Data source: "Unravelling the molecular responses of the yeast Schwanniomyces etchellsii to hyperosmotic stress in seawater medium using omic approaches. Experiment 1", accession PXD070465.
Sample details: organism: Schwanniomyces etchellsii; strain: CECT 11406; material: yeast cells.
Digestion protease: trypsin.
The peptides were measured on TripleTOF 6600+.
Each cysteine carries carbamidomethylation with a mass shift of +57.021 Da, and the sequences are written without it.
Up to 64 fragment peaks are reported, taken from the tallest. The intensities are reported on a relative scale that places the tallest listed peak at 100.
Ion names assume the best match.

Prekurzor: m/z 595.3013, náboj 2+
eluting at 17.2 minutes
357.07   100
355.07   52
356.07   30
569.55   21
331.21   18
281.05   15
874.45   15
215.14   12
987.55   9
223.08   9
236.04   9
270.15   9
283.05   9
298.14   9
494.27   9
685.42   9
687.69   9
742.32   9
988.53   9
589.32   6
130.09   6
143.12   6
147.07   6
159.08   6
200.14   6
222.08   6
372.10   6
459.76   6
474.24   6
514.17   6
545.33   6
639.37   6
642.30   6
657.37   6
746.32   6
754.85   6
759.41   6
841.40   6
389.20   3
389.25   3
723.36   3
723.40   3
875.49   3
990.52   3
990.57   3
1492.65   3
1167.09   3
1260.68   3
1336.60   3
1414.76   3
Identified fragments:
y(5) 545.33
y(8) 874.45
y(9)++ 494.27
b(7) 746.32
y(1)-NH3 130.09
Potential peptides:
  DSIDDVTIPSK: 90%
Modified residues: none | Elemental formula: C50H84N12O21 | Error: +0.5 ppm | Intensity explained: 8% | Bond coverage: 4 of 10 | Observed mass: 1188.588 Da